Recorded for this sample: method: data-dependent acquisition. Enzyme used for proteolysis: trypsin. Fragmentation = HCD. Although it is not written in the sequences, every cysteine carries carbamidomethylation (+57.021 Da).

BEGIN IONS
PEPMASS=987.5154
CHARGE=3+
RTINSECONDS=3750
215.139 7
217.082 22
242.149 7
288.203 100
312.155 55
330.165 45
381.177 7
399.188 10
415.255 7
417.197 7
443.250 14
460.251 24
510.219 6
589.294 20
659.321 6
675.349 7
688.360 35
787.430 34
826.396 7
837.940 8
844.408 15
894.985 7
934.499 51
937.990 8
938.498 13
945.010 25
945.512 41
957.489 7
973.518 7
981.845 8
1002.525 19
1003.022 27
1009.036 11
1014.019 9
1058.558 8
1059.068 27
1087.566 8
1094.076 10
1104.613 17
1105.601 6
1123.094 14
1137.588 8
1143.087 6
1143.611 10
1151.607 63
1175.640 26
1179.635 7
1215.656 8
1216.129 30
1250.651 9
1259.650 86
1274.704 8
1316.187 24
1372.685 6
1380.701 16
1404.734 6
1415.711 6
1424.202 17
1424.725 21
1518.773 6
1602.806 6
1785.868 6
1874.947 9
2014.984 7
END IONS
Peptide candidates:
- ISELSEGQIDTLRDEVAK(ac)FVVEGDLR (very likely, 90%)
Calculated monoisotopic mass: 2959.5138 Da; Precursor error: +3.6 ppm; Backbone bonds with an ion: 21 of 25; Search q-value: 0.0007; Neutral mass: 2959.524 Da
Assigned peaks: 215.139 internal TL; 217.082 internal SE; 242.149 internal QI; 288.203 y2; 312.155 b3-H2O; 330.165 b3; 415.255 a4; 417.197 internal SELS; 443.250 b4; 460.251 y4; 589.294 y5; 659.321 b6; 688.360 y6; 787.430 y7; 826.396 b8-H2O; 837.940 y14(2+); 844.408 b8; 934.499 y8; 945.010 y16(2+); 945.512 y16(2+) isotope; 957.489 b9; 981.845 parent-NH3(3+); 1002.525 y17(2+); 1003.022 y17(2+) isotope; 1014.019 b18(2+); 1059.068 y18(2+); 1087.566 b19(2+); 1104.613 y9; 1123.094 y19(2+); 1143.087 y20-NH3(2+); 1151.607 y20(2+); 1175.640 y10; 1216.129 y21(2+); 1250.651 y22-H2O(2+); 1259.650 y22(2+); 1274.704 y11; 1316.187 y23(2+); 1380.701 y24(2+); 1415.711 y25-NH3(2+); 1424.202 y25(2+); 1424.725 b13-H2O; 1518.773 y13; 1785.868 b16